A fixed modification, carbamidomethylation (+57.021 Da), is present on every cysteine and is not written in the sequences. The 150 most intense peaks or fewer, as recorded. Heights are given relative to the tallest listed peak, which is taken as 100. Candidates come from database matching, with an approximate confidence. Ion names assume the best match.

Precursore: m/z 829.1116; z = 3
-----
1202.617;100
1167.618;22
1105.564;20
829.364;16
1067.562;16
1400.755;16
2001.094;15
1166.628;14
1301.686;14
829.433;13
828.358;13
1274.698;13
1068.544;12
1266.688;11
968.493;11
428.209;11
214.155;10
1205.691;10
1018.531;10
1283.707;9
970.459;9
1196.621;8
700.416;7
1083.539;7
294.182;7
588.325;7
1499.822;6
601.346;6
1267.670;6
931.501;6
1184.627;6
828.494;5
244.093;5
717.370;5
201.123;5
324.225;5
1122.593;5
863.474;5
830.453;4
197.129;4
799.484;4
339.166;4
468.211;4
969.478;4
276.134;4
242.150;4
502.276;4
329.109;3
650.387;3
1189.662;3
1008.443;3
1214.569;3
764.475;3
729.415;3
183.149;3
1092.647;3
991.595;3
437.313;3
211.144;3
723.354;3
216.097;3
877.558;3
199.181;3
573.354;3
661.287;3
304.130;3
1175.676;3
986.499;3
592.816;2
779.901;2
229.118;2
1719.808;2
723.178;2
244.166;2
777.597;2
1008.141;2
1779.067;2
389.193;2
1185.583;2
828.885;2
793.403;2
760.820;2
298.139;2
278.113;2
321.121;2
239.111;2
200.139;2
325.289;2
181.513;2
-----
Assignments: 197.129 int VP; 214.155 a2; 216.097 int NE-CO; 242.150 b2; 244.093 int NE; 339.166 b3-NH3; 389.193 int PGPH; 428.209 b8-H2O(2+); 468.211 b4-NH3; 502.276 int PGPHL; 588.325 y4; 601.346 int PGPHLV; 717.370 y5; 931.501 y7; 968.493 b9-H2O; 969.478 b9-NH3; 986.499 b9; 1018.531 y8; 1067.562 b10-H2O; 1068.544 b10-NH3; 1105.564 y9; 1122.593 y20(2+); 1166.628 b11-H2O; 1167.618 b11-NH3; 1185.583 y10-NH3; 1202.617 y10; 1266.688 b12-NH3; 1283.707 b12; 1301.686 y11; 1400.755 y12; 1499.822 y13; 2001.094 y18
Call: QINEPGPHLVVVPSSTLENWLR
Estimated probability: 99%
Error: +0.2 ppm; Explained intensity: 60%; Bonds covered: 11 of 21; Protein match: ATP-dependent helicase FUN30 (FUN30, P31380); Precursor neutral mass: 2484.313 Da; Order not shown by the fragments: Q1-I2, N3-E4, P5-L9, T16-L17, N19-R22

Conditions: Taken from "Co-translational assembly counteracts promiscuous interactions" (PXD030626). The sample derives from Saccharomyces cerevisiae. Recorded for this sample: material: affinity pull-down eluate. Proteolysis: trypsin. Acquired on Orbitrap Fusion Lumos. Charge deconvolution was applied to those fragments whose charge was readable.